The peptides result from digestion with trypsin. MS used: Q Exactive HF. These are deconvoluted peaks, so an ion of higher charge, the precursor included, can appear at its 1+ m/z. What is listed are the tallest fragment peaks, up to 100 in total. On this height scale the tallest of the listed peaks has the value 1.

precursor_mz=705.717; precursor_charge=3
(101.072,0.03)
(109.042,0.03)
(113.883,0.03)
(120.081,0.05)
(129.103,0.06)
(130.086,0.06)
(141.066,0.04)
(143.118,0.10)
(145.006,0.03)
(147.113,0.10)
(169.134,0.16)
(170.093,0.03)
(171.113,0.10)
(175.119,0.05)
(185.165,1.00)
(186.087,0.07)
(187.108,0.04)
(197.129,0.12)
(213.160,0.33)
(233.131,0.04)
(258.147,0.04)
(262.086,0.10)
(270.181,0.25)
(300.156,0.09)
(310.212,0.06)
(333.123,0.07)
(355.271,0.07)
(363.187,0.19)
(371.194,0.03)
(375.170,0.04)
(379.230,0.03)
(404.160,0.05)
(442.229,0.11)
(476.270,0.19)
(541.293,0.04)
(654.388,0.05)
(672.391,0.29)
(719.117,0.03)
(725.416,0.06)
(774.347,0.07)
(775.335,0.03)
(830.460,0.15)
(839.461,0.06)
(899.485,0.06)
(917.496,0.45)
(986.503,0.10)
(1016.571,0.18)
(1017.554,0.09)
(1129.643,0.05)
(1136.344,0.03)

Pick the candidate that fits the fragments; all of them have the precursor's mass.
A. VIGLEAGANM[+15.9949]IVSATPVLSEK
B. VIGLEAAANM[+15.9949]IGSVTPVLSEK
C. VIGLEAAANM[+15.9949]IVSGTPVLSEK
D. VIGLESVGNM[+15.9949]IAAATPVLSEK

Answer: C

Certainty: 99%
Fragment ions: 147.113: y1 +K, 363.187: y3 +SE, 476.270: y4 +L, 672.391: y6 +PV, 830.460: y8 +GT, 917.496: y9 +S, 1016.571: y10 +V, 1129.643: y11 +I, 213.160: b2 +VI, 270.181: b3 +G, 654.388: b7, 725.416: b8 +A, 839.461: b9 +N, 986.503: b10 +M[+15.9949], 129.103: y1-H2O, 130.086: y1-NH3, 258.147: y2-H2O, 899.485: y9-H2O, 185.165: a2, 143.118: int. IG-CO, 169.134: int. PV-CO, 171.113: int. IG, 186.087: int. AN, 187.108: int. VS, 197.129: int. PV, 262.086: int. NM[+15.9949], 300.156: int. GLE, 310.212: int. PVL, 333.123: int. ANM[+15.9949], 371.194: int. GLEA, 375.170: int. NM[+15.9949]I, 404.160: int. AANM[+15.9949]